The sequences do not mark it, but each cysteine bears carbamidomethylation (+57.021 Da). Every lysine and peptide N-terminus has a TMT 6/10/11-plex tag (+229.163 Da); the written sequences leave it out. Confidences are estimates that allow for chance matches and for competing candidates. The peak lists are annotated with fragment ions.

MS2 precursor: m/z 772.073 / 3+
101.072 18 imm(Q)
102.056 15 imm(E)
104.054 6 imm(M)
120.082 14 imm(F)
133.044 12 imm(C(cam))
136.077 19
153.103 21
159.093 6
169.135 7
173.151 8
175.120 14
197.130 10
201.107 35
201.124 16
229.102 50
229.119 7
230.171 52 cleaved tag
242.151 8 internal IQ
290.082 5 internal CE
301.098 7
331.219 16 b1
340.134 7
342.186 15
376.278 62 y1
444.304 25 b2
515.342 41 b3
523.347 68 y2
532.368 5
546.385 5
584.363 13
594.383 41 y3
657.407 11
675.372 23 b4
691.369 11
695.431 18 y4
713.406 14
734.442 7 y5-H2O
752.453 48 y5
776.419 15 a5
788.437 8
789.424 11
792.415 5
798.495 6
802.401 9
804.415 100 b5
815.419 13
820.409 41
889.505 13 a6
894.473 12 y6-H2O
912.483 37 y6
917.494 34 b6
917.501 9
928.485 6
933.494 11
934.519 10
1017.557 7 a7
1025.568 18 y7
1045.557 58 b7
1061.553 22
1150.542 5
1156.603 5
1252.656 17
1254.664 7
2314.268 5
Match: TIACEIQPM(ox)LCGTAFK 98%
Modified residues: oxidation on M9; Bond coverage: 14 of 15; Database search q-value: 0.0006; Protein: Elongation factor G (fusA, Q0K611); Position in protein: 256-271; Protein's organism: Cupriavidus necator; Precursor neutral mass: 2313.197 Da

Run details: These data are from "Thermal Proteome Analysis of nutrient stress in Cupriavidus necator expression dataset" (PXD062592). Sample species: Cupriavidus necator H16. Experimental condition: strain: H16; material: cells. The proteins had been digested by trypsin. Which instrument? Q Exactive. Multiply charged fragments may be listed at their singly charged m/z, since the data were charge-deconvoluted.